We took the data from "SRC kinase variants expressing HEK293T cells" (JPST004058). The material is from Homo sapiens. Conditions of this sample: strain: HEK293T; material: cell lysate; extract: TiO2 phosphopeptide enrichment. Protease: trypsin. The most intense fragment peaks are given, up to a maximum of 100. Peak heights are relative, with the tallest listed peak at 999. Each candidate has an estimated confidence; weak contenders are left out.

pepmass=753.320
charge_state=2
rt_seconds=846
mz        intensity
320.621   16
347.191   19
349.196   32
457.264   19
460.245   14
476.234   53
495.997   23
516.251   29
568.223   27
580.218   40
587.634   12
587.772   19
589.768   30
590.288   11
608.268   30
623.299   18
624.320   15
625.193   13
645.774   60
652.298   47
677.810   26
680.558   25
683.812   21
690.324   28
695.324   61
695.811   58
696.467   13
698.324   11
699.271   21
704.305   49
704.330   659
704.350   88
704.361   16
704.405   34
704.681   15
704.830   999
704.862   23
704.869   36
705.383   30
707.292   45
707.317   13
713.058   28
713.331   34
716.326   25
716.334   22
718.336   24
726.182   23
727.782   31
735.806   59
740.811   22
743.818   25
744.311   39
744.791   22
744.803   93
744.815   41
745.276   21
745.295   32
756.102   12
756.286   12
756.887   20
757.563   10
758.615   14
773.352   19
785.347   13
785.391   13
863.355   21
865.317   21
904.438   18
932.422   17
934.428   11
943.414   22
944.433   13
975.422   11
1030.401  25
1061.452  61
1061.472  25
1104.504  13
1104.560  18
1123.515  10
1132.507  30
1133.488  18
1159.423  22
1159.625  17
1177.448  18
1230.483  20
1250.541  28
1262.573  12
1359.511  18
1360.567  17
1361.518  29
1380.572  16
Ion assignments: 347.191 y_3; 476.234 y_4; 623.299 y_5; 645.774 y_10++; 716.334 b_6; 1030.401 b_8; 1159.423 b_9; 580.218 b_9++; 1230.483 b_10; 1359.511 b_11; 698.324 b_6-H2O; 785.347 b_7-H3PO4; 865.317 b_7-H2O; 932.422 b_8-H3PO4; 1061.472 b_9-H3PO4; 1132.507 b_10-H3PO4; 704.330 precursor-H3PO4++; 744.311 precursor-H2O++; 744.803 precursor-NH3++; 744.815 precursor-H2O++ 13C
Match: NTSRQES[Phospho]FEAEK
Est. probability: 65%
Next best: NTS[Phospho]RQESFEAEK, 30%
Same sequence; the site is what is uncertain.
Protein: Zinc finger protein 592 (ZNF592, Q92610)
Position in protein: 72-83
Observed mass: 1504.625 Da